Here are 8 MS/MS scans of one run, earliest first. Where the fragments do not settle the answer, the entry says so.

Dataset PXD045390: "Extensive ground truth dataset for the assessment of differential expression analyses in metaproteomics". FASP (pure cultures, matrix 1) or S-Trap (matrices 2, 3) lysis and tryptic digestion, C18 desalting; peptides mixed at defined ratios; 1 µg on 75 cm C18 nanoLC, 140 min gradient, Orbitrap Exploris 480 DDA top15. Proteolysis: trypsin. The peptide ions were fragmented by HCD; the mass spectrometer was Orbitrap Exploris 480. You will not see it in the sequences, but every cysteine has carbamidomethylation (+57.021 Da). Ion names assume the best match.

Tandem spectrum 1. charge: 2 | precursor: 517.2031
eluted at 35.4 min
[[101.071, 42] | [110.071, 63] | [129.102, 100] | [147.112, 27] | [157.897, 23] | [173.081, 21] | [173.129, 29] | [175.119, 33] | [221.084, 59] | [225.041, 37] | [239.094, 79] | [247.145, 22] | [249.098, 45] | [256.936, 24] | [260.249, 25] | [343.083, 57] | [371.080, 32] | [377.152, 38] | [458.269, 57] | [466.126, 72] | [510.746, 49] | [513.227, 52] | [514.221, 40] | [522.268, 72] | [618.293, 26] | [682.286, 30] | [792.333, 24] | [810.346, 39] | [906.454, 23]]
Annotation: none
Rank 1: none found

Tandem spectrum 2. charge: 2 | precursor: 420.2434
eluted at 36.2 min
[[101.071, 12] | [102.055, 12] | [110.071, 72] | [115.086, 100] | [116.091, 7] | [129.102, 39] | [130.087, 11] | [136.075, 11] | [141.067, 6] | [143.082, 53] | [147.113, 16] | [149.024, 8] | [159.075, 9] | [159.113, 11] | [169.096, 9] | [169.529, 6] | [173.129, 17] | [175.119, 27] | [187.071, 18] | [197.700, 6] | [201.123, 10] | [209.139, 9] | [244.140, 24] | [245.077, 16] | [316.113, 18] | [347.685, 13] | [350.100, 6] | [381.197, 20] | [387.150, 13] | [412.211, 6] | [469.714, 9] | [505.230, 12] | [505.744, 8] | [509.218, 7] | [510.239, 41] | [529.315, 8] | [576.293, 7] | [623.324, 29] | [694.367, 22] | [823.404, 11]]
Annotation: none
Rank 1: none found

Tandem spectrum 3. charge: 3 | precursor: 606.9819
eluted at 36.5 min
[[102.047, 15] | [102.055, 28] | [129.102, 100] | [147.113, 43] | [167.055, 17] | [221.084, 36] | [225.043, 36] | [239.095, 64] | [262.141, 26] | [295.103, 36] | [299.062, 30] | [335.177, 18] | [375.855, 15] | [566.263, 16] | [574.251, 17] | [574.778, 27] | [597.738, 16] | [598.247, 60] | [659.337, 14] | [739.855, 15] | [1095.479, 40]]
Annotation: none
Rank 1: no reliable match

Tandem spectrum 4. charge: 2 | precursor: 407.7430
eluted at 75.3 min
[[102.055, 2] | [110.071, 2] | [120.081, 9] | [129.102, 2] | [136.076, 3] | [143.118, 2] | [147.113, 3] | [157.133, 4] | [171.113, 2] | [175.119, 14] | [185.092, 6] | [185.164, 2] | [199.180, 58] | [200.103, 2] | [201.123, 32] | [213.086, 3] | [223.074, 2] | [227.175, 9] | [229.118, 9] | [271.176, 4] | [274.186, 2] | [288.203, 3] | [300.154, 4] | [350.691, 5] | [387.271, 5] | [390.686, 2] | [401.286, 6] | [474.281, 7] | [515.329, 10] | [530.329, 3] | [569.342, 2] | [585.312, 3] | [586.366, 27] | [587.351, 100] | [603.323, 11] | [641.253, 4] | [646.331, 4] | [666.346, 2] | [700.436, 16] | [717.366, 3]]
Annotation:
* 175.119 = y1 +R
* 274.186 = y2 +V
* 387.271 = y3 +L
* 515.329 = y4 +Q
* 586.366 = y5 +A
* 229.118 = b2 +DL
* 300.154 = b3 +A
* 569.342 = y5-17
* 201.123 = a2
Rank 1: DLAQLVR
Reliability: 80%
Close rivals: anything else, 20%

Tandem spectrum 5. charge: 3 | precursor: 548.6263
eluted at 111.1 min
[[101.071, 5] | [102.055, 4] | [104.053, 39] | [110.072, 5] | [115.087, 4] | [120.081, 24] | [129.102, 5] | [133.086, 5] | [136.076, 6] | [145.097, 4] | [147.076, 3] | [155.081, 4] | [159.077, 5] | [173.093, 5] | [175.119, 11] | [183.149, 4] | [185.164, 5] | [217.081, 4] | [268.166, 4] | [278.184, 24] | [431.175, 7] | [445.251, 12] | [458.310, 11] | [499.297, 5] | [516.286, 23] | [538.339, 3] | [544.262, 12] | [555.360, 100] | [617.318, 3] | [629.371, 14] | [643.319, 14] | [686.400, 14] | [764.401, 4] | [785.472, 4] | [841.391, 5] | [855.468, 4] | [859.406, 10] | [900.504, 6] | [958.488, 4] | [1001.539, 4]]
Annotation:
* 175.119 = y1 +R
* 458.310 = y4 +GII
* 555.360 = y5 +P
* 278.184 = y5(2+)
* 686.400 = y6 +M
* 785.472 = y7 +V
* 900.504 = y8 +D
* 1001.539 = y9 +T
* 173.093 = b2 +AT
* 431.175 = b4 +EE
* 544.262 = b5 +I
* 643.319 = b6 +V
* 859.406 = b8 +TD
* 958.488 = b9 +V
* 538.339 = y5-17
* 155.081 = b2-18
* 841.391 = b8-18
* 145.097 = a2
* 217.081 = int. TD
* 268.166 = int. PGI
* 102.055 = immonium E
* 104.053 = immonium M
Rank 1: ATEEIVTDVMPGIIR
Reliability: 95%
Close rivals: none in contention
Intensity explained: 68%

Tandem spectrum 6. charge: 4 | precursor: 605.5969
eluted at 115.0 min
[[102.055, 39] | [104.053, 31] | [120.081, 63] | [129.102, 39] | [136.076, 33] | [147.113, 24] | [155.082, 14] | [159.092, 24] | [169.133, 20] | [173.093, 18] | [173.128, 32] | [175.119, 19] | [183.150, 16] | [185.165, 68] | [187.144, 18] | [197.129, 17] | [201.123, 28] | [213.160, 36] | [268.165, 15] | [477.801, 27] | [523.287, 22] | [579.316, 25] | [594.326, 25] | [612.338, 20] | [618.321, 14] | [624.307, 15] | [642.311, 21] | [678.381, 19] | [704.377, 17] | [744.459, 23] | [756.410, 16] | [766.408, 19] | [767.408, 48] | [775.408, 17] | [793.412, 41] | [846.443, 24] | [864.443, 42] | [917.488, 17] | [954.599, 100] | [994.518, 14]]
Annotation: none
Rank 1: no confident match

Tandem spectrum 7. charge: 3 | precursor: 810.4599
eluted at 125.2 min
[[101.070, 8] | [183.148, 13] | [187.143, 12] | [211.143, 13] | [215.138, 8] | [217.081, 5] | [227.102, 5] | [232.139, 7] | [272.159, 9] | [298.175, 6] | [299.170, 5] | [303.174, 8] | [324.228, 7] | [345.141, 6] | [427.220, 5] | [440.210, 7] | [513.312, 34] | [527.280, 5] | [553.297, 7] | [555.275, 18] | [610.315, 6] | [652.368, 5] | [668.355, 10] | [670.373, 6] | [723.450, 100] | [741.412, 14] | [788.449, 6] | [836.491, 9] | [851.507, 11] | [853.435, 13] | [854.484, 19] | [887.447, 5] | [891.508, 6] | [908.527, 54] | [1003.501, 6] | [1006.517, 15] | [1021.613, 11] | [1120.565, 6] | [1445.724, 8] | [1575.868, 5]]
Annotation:
* 232.139 = y2 +GR
* 303.174 = y3 +A
* 513.312 = y5 +PI
* 723.450 = y7 +PL
* 851.507 = y8 +Q
* 908.527 = y9 +G
* 1021.613 = y10 +L
* 1575.868 = y15
* 788.449 = y15(2+)
* 215.138 = b2 +TL
* 272.159 = b3 +G
* 670.373 = b7
* 741.412 = b8 +A
* 854.484 = b9 +L
* 891.508 = y9-17
* 553.297 = b6-18
* 652.368 = b7-18
* 836.491 = b9-18
* 187.143 = a2
* 183.148 = int. LP-28
* 211.143 = int. LP
* 217.081 = int. SE
* 298.175 = int. PLS
* 299.170 = int. QLG
* 324.228 = int. LPL
* 345.141 = int. SEQ
* 555.275 = int. PLSEQ
* 668.355 = int. PLSEQL
* 101.070 = immonium Q
Rank 1: TLGIDAVALPLSEQLGQPLPIAGR
Reliability: 98%
Close rivals: none in contention
Intensity explained: 84%
Further peaks fit a co-eluting peptide: YDADVPLIVPEVNPDAISQFTK (3+, m/z 811.08): y5 610.315, b8 887.447, y9 1006.517, y13 1445.724

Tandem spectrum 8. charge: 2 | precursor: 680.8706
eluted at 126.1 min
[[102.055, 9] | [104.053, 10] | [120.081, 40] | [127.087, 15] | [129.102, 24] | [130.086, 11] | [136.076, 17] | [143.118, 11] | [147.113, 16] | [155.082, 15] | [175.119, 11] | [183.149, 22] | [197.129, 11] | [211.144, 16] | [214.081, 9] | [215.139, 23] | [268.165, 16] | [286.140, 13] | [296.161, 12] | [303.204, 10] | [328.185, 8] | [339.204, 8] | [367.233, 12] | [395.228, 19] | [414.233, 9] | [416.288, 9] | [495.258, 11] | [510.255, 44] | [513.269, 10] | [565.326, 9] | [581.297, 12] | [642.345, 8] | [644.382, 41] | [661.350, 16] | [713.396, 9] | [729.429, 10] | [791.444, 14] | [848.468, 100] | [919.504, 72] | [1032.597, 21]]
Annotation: none
Rank 1: no confident match